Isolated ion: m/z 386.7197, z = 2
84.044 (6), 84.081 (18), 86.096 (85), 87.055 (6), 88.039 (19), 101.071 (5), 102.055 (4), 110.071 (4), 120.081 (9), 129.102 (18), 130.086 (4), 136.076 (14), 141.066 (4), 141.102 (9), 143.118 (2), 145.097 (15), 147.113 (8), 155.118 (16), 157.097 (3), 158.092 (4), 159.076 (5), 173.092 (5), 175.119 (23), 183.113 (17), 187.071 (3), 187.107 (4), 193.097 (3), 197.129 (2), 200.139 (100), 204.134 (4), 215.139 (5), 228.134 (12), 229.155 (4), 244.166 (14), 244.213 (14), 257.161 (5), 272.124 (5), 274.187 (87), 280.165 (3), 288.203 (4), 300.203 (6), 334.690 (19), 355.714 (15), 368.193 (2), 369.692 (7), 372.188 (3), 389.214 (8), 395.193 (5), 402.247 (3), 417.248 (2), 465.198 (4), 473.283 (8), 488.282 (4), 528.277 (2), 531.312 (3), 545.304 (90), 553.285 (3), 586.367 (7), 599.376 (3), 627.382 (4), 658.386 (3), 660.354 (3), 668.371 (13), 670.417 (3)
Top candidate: NIGVDVR
Probability correct: 99%
Mods: none
Calculated mass: 771.4239 Da
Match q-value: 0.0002
Observed mass: 771.425 Da
Order not fixed by the main ion series: none
Assignments:
86.096,imm L/I
87.055,a1
88.039,imm D
129.102,int GV-CO
157.097,int GV
158.092,y1-NH3
175.119,y1
200.139,a2
228.134,b2
257.161,a3
272.124,int GVD
274.187,y2
372.188,y3-NH3
389.214,y3
488.282,y4
528.277,y5-NH3
545.304,y5
658.386,y6

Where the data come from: Organism: Entamoeba histolytica HM-1:IMSS. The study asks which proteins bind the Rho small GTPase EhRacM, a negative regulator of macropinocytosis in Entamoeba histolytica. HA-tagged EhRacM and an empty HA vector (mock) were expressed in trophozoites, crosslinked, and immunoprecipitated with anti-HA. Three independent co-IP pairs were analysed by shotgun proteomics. Sample details: strain: HM-1:IMSS; material: trophozoites; genotype: empty vector (pEhEx-HA mock); treatment: DSP crosslinking; medium: BIS medium; extract: anti-HA co-immunoprecipitation eluate. Digestion: trypsin. Note that the instrument was Orbitrap Fusion Lumos.